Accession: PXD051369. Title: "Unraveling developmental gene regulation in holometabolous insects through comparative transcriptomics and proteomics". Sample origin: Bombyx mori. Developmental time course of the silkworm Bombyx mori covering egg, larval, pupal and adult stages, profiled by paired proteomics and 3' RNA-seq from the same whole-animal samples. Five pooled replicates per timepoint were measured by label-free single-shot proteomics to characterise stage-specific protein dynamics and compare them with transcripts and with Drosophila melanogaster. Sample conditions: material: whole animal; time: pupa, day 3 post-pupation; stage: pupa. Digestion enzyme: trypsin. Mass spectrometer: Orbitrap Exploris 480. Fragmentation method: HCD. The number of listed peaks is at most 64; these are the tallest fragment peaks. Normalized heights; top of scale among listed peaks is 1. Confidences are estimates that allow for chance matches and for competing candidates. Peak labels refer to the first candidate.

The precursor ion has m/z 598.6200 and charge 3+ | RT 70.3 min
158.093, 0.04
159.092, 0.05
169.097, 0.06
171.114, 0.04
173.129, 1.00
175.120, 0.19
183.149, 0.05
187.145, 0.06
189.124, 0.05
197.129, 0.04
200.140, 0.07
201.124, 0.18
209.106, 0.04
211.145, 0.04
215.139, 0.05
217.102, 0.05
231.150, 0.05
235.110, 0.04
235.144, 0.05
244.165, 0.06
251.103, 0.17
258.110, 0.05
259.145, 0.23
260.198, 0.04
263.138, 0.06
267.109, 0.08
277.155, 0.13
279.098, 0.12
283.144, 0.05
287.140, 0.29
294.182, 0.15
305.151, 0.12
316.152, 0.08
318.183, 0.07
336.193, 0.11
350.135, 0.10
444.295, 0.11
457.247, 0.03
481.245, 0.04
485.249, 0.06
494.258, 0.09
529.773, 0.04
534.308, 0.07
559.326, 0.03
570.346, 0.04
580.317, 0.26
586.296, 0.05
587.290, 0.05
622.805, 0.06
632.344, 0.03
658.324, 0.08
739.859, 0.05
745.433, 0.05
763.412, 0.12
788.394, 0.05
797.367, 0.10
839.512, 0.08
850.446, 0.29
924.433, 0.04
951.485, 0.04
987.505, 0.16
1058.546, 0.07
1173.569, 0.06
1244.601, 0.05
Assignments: y1-NH3 at 158.09 | int(AV) at 171.11 | a2 at 173.13 | y1 at 175.12 | b2 at 201.12 | int(AH) at 209.11 | int(YA) at 235.11 | int(DY-CO) at 251.10 | int(AAD) at 258.11 | int(DY) at 279.10 | b3 at 316.15 | int(DYA) at 350.14 | y4 at 444.30 | y9-H2O²⁺ at 485.25 | y9²⁺ at 494.26 | y10²⁺ at 529.77 | y5 at 559.33 | y11²⁺ at 587.29 | y12²⁺ at 622.81 | y13²⁺ at 658.32 | y14²⁺ at 739.86 | y7 at 763.41 | y15²⁺ at 797.37 | y8 at 850.45 | y9 at 987.51 | y10 at 1058.55 | y11 at 1173.57 | y12 at 1244.60
Candidate sequences:
1) TVDYAADAHSGFN(deam)AVVR 98%
PTMs: deamidation on N13
Theoretical neutral mass: 1792.8380 Da
Mass error: +0.1 ppm
Backbone bonds with an ion: 12 of 16
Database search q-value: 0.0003
Protein's organism: Bombyx mori
Measured neutral mass: 1792.838 Da